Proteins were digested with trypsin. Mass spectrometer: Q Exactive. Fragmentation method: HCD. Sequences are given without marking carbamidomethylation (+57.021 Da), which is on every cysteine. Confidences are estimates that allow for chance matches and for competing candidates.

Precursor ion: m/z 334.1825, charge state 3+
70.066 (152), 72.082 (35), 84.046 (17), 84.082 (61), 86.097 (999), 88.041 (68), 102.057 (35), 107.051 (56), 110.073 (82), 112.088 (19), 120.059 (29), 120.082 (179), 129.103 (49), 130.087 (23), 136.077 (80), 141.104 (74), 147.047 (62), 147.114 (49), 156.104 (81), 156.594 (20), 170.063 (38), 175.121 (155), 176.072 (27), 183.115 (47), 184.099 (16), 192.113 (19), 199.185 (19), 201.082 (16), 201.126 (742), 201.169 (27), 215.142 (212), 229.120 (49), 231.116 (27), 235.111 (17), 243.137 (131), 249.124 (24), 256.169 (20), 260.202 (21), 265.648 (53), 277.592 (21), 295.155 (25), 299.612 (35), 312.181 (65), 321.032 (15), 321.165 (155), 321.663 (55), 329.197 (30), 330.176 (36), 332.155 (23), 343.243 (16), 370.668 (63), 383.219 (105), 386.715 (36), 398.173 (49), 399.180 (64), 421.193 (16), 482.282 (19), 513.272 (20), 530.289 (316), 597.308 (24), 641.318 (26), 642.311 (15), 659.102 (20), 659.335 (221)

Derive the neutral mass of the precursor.
In daltons, 999.526, from (m/z − 1.00728) × 3.

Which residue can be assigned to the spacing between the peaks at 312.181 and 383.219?
They sit 71.038 apart, and that matches alanine (A) (residue mass 71.037).

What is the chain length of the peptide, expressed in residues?
It contains 8 residues.

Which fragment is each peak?
175.12 y1
312.18 y2
156.59 y2(2+)
383.22 y3
192.11 y3(2+)
530.29 y4
265.65 y4(2+)
659.34 y5
386.72 y6(2+)
229.12 b2
295.16 y2-17
641.32 y5-18
642.31 y5-17
321.17 y5-18(2+)
88.04 a1
201.13 a2
215.14 int IE-28
243.14 int IE
84.05 immonium E-18
86.10 immonium L/I
102.06 immonium E
110.07 immonium H
112.09 immonium R-17
120.08 immonium F

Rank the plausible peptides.
DIIEFAHR
Estimated probability: 99%

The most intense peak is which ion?
The ion immonium L/I accounts for m/z 86.097: the immonium ion of leucine or isoleucine.

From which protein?
Protein disulfide-isomerase TMX3 (TMX3, Q96JJ7), residues 121 to 128.

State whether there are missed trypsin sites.
No missed sites.

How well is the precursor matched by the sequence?
Expected m/z 334.1785; deviation +11.9 ppm.